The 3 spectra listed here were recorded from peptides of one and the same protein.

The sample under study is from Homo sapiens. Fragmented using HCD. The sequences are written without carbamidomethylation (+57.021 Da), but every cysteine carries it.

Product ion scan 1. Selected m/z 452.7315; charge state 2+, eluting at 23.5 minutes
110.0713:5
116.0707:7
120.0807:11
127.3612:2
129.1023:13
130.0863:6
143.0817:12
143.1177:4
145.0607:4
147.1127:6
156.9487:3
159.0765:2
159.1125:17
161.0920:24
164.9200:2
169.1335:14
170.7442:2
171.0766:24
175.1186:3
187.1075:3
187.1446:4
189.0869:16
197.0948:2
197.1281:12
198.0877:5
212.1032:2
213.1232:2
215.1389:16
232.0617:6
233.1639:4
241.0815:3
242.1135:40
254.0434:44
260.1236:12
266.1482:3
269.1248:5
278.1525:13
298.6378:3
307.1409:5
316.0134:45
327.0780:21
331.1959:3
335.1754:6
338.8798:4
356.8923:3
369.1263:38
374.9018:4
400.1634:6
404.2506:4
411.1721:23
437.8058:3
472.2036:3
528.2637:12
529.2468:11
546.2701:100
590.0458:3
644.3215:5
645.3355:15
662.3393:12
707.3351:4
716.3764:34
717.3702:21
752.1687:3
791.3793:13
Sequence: TSAVPNGMK, 0.99
Fragment annotation:
m/z 129.1023: y1-H2O
m/z 130.0863: y1-NH3
m/z 147.1127: y1
m/z 159.0765: int SA
m/z 161.0920: a2
m/z 169.1335: int VP-CO
m/z 171.0766: b2-H2O
m/z 189.0869: b2
m/z 197.1281: int VP
m/z 212.1032: int PN
m/z 242.1135: b3-H2O
m/z 260.1236: b3
m/z 269.1248: int PNG
m/z 278.1525: y2
m/z 335.1754: y3
m/z 400.1634: int PNGM
m/z 529.2468: y5-NH3
m/z 546.2701: y5
m/z 645.3355: y6
m/z 716.3764: y7

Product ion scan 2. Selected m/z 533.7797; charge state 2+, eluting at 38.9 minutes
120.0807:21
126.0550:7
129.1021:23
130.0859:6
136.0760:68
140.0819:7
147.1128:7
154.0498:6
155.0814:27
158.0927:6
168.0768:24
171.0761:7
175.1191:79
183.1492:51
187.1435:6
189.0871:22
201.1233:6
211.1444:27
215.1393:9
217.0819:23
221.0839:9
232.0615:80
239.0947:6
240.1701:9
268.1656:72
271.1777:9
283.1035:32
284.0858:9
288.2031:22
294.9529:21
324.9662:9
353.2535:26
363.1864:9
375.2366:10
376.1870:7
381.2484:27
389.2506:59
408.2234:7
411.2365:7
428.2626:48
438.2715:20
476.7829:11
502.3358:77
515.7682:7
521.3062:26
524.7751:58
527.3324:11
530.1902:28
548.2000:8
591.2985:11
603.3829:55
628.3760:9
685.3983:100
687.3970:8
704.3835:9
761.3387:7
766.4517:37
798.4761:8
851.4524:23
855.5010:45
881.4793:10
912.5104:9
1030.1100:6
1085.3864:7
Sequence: QGDYTLTLR, 0.99
Fragment annotation:
m/z 136.0760: Imm-Y
m/z 158.0927: a2
m/z 168.0768: b2-H2O
m/z 175.1191: y1
m/z 271.1777: y2-NH3
m/z 283.1035: b3-H2O
m/z 284.0858: b3-NH3
m/z 288.2031: y2
m/z 389.2506: y3
m/z 502.3358: y4
m/z 524.7751: parent-H2O++
m/z 548.2000: b5-NH3
m/z 603.3829: y5
m/z 766.4517: y6
m/z 881.4793: y7

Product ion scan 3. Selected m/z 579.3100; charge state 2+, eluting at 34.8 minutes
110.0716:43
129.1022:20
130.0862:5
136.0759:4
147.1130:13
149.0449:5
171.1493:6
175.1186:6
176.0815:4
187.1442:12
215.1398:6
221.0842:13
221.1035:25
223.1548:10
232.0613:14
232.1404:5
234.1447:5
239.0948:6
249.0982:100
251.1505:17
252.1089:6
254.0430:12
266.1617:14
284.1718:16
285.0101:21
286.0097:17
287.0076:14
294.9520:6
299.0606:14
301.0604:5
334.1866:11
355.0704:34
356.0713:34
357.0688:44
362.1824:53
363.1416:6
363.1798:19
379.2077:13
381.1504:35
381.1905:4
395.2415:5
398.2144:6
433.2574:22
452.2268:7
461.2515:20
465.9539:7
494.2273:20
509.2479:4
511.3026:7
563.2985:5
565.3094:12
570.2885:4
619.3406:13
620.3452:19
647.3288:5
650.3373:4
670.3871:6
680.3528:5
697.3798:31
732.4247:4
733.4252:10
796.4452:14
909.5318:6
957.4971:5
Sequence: [Gln->pyro-Glu]-QHLVWLNHK, 0.90
Fragment annotation:
m/z 110.0716: Imm-H
m/z 129.1022: y1-H2O
m/z 130.0862: y1-NH3
m/z 147.1130: y1
m/z 221.1035: a2
m/z 249.0982: b2
m/z 266.1617: y2-H2O
m/z 284.1718: y2
m/z 334.1866: a3
m/z 362.1824: b3
m/z 381.1905: y3-NH3
m/z 398.2144: y3
m/z 433.2574: a4
m/z 461.2515: b4
m/z 511.3026: y4
m/z 647.3288: b5
m/z 680.3528: y5-NH3
m/z 697.3798: y5
m/z 796.4452: y6
m/z 909.5318: y7

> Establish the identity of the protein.
Phosphatidylinositol 3-kinase regulatory subunit gamma (PIK3R3, Q92569).

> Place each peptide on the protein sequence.
TSAVPNGMK (46-54), QGDYTLTLR (97-105), QHLVWLNHK (311-319).

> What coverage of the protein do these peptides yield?
Together they cover 27 out of 461 residues (6%).